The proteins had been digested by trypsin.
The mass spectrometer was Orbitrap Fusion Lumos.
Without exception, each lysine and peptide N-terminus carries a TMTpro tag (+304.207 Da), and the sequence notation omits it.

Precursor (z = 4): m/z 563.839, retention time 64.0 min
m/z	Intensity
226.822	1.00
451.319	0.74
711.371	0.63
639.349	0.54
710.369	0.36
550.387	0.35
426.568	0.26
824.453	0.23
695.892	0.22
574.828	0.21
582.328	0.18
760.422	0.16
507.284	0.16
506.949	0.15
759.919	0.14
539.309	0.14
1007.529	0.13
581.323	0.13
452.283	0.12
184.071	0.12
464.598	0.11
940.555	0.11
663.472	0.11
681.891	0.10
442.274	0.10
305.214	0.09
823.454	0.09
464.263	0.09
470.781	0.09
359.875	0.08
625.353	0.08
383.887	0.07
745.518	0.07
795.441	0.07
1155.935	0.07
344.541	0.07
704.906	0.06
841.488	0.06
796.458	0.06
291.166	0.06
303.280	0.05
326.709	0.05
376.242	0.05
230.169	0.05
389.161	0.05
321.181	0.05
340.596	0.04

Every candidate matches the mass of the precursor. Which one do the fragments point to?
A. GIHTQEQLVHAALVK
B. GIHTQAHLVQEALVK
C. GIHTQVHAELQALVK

C fits best. Matched b and y ions per candidate: 7 for A, 7 for B and 16 for C.

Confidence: 0.99
Fragment ions:
305.214 whole tag
359.875 b7+++
426.568 b9+++
451.319 y1
464.263 b10+++
464.598 b10+++ 13C
470.781 b6++
506.949 b11+++
507.284 b11+++ 13C
539.309 b7++
550.387 y2
574.828 b8++
639.349 b9++
663.472 y3
695.892 b10++
759.919 b11++
760.422 b11++ 13C
795.441 b12++
824.453 b5-NH3
841.488 b5
940.555 b6